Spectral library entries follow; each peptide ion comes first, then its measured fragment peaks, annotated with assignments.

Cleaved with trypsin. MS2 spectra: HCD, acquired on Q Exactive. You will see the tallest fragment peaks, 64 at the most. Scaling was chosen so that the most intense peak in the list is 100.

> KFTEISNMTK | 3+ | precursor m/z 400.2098
120.081/37.9 immonium F
129.066/12.2
129.102/100.0 y1-H2O
130.087/43.8 y1-NH3
136.076/54.2
141.066/9.9
143.118/37.5
147.113/54.4 y1
155.117/10.1
158.092/13.8
159.113/28.5
169.133/9.1
171.113/17.0
175.119/58.5
178.054/8.9
183.113/37.4
183.149/14.1
185.129/8.8
187.145/27.4
197.129/24.3
199.180/7.9
201.123/39.3
202.082/21.2
211.144/11.3
215.139/7.6
228.134/12.6
230.150/12.4 y2-H2O
231.114/8.4
233.129/10.3
240.133/8.2
244.164/7.7
248.159/29.1 y2
253.167/19.0
260.197/12.2
272.172/25.4
276.170/13.0 b2
299.138/12.3
312.155/9.3
314.729/12.7
317.218/25.5
333.190/20.5
351.166/11.5
373.255/9.4
379.200/17.9 y3
418.995/15.5
461.246/9.4
476.220/11.1 y4-NH3
487.325/28.3
488.249/15.2 b4-H2O
493.245/18.0 y4
506.261/25.2 b4
515.367/7.6
518.267/31.0
539.364/8.0
549.350/23.4
567.363/28.6
580.276/35.8 y5
585.361/11.7
588.371/15.3
612.411/8.1
628.448/12.2
677.396/17.4
715.440/7.5
840.457/12.1
Confidence in the match: 0.99